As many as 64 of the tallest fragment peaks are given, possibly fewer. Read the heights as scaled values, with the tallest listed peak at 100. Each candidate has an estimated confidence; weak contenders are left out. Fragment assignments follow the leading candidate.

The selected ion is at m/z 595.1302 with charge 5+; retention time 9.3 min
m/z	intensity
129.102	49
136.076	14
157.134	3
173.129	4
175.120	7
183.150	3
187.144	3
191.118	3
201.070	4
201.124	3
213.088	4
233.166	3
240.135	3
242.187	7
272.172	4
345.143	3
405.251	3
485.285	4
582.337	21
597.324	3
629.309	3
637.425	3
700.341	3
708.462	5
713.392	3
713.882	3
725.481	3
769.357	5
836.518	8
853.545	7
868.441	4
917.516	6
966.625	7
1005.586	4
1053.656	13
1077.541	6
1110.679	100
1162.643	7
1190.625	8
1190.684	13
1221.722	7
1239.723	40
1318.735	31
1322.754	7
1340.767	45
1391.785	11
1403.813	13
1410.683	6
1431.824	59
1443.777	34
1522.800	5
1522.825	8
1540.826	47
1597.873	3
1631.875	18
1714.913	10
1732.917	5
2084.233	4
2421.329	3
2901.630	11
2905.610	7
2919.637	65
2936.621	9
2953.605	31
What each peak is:
175.12 → y1 +R
272.17 → y2 +P
725.48 → y6
853.55 → y7 +Q
966.63 → y8 +I
1053.66 → y9 +S
1110.68 → y10 +G
1239.72 → y11 +E
1340.77 → y12 +T
1443.78 → y13 +C
1540.83 → y14 +P
242.19 → b2 +LK
405.25 → b3 +Y
1005.59 → b8
1318.74 → b11 +PIC
1431.82 → b12 +L
1631.88 → b14 +PC
1732.92 → b15 +T
637.43 → y5-NH3
708.46 → y6-NH3
836.52 → y7-NH3
1221.72 → y11-H2O
1322.75 → y12-H2O
713.39 → y13-H2O++
713.88 → y13-NH3++
1522.83 → y14-H2O
2421.33 → y22-NH3
1714.91 → b15-H2O
1403.81 → a12
173.13 → int SI-CO
201.07 → int PC
201.12 → int SI
136.08 → imm Y
Candidate: LKYETTIRPICLPCTEGSIQALRLPR, probability 0.98
Mods: none | Molecular formula: C131H223N37O37S2 | Matched intensity: 63% | Bonds covered: 15 of 25 | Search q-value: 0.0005 | Precursor neutral mass: 2970.615 Da | Residues whose order the peaks leave open: L1-K2, E4-R8, P9-C11, A21-L24

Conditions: The peptides result from digestion with trypsin. Instrument = Q Exactive.